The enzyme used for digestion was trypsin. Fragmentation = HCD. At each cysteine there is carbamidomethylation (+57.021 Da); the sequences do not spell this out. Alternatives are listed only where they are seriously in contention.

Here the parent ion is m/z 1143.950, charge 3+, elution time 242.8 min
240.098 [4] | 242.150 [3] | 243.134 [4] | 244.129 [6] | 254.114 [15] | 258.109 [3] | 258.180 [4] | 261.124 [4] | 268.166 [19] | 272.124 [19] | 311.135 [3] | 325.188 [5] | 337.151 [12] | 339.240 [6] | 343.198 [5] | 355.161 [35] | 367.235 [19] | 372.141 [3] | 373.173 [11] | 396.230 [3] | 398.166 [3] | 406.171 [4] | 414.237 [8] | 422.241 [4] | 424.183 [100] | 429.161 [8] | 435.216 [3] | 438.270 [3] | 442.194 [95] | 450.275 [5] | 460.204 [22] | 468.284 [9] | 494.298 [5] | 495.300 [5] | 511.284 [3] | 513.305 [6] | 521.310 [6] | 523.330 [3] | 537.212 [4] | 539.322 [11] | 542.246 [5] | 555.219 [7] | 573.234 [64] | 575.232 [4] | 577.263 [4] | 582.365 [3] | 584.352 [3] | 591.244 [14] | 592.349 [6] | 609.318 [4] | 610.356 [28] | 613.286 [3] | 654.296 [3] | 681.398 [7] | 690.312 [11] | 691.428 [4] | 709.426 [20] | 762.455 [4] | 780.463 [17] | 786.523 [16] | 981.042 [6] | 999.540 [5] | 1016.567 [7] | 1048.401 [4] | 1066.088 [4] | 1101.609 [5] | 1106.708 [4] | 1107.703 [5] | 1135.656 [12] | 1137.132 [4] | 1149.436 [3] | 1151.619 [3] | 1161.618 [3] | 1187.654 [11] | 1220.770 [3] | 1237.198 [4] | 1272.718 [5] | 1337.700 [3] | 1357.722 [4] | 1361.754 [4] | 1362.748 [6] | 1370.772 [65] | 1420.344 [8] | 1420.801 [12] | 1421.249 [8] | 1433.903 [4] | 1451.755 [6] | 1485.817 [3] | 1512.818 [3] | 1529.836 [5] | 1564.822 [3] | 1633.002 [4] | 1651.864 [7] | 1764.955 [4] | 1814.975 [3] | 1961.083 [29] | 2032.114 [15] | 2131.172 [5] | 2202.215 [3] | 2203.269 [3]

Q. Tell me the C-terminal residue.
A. Lysine, symbol K.

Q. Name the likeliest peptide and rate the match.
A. (ac)-AASTSMVPVAVTAAVAPVLSINSDFSDLREIKK [99%]

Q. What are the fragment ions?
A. 242.150: AAV internal | 243.134: EI internal | 244.129: a3+ | 254.114: b3-H2O+ | 258.180: y2-NH3+ | 268.166: PVA internal | 272.124: b3+ | 343.198: AVTA internal | 355.161: b4-H2O+ | 367.235: VPVA internal | 373.173: b4+ | 442.194: b5-H2O+ | 460.204: b5+ | 468.284: PVAVT internal | 539.322: PVAVTA internal | 573.234: b6-H2O+ | 591.244: b6+ | 690.312: b7+ | 786.523: y6+ | 981.042: y17++ | 1016.567: y18++ | 1066.088: y19++ | 1101.609: y20++ | 1135.656: y9+ | 1137.132: y21++ | 1187.654: y22++ | 1237.198: y23++ | 1272.718: y24++ | 1337.700: y11+ | 1361.754: y26-H2O++ | 1370.772: y26++ | 1451.755: y12+ | 1485.817: y28++ | 1564.822: y13+ | 1651.864: y14+ | 1764.955: y15+ | 1961.083: y17+ | 2032.114: y18+ | 2131.172: y19+ | 2202.215: y20+